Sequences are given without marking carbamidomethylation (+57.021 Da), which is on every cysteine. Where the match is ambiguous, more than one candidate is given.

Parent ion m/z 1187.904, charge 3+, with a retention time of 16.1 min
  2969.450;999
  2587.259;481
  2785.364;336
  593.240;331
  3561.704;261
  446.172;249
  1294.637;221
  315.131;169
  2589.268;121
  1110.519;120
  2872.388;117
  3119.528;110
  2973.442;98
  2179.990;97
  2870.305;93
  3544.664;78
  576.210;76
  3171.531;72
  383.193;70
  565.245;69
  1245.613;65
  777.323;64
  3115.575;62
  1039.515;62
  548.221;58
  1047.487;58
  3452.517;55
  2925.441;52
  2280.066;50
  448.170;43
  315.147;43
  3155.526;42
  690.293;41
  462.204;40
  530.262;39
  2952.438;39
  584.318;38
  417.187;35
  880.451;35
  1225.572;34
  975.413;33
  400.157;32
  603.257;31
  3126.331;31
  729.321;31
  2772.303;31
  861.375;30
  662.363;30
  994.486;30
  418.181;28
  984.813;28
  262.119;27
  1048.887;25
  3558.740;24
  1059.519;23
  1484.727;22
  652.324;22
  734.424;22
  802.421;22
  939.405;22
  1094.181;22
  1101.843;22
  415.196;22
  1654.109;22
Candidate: NAEMFPSPTPPLVSPTAVIEEEN[+0.9840]DDSVREFSR - leaning, 80%
Measured neutral mass: 3560.690 Da
Ion assignments: 315.131: b3, 383.193: internal PSPT, 446.172: b4, 565.245: a5, 576.210: b5-NH3, 593.240: b5, 690.293: b6, 777.323: b7, 1047.487: y18²⁺, 1110.519: y9, 1245.613: y22²⁺, 2280.066: y20, 2587.259: y23, 2785.364: y25, 2872.388: y26, 2952.438: y27-NH3, 2969.450: y27

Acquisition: The origin of the sample is Saccharomyces cerevisiae. Digestion was done with trypsin.